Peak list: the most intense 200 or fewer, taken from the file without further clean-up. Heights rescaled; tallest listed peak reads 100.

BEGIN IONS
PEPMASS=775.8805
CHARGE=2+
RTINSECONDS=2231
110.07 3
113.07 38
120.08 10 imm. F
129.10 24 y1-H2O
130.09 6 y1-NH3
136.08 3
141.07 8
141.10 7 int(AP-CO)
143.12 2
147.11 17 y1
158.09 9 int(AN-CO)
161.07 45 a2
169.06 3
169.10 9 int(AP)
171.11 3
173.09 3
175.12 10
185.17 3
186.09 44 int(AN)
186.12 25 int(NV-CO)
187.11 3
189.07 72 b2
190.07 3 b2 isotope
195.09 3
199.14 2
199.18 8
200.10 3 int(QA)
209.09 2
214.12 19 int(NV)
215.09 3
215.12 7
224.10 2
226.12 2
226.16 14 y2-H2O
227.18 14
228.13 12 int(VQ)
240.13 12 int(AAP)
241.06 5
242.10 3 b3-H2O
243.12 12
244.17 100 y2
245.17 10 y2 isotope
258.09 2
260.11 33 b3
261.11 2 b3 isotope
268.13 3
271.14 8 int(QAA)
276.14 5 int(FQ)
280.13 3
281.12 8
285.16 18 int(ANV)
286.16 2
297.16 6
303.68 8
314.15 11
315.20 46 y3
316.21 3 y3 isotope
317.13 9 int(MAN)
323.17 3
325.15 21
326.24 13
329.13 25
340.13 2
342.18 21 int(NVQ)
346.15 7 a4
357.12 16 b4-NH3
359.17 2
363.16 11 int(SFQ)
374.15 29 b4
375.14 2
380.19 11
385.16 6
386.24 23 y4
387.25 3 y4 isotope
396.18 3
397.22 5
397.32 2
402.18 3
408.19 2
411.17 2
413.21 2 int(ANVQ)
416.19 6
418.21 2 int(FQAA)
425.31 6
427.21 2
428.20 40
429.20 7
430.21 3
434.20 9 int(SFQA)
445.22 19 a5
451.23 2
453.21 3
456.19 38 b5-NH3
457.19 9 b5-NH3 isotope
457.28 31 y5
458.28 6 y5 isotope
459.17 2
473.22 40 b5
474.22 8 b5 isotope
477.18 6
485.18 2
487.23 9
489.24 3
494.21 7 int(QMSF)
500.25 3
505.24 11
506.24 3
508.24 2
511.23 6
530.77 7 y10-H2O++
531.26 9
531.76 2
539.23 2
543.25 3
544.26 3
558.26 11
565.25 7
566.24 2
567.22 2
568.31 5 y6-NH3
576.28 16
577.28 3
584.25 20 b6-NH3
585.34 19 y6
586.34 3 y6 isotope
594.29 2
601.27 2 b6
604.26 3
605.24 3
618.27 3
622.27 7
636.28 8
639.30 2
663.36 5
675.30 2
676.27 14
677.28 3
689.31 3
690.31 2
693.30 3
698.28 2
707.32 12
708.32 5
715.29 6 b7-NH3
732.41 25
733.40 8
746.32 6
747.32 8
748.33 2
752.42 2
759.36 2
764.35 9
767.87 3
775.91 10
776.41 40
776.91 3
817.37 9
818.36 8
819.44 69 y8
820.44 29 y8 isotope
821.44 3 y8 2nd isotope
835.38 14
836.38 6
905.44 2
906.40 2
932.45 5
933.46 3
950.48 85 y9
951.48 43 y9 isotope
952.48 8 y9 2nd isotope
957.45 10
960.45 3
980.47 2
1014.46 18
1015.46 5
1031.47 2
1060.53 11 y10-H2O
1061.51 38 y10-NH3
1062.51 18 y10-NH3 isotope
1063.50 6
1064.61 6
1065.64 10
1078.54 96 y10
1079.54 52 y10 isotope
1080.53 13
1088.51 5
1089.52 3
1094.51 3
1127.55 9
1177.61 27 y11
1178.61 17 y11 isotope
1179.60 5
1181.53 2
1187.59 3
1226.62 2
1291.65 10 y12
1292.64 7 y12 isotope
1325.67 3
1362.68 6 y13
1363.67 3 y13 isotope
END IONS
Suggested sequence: GMANVQMSFQAAAPK (prob. 0.99)
Modifications: none
Elemental formula: C66H107N19O20S2
Explained intensity: 64%
Bonds covered: 12 of 14
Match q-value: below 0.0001
Residues the ladder does not order: G1-M2, S8-F9

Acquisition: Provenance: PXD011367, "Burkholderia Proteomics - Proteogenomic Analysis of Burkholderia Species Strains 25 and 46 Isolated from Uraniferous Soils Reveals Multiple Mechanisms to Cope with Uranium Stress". Source organism: Burkholderia sp. H5.7(2011). Cell pellets lysed in SDS buffer with freeze-thaw and bead beating; SDS-PAGE lanes cut into four sections, in-gel trypsin digestion; nanoLC C18 60 min gradient, Q Exactive HF data-dependent MS/MS; three technical replicates. Sample details: strain: SRS-46; genome: SAMN08567954; material: cells; treatment: untreated (no uranium); dose: 0 µM uranium; time: 1 day; medium: 4 M medium with 0.04% yeast extract. Proteins were cut into peptides with trypsin.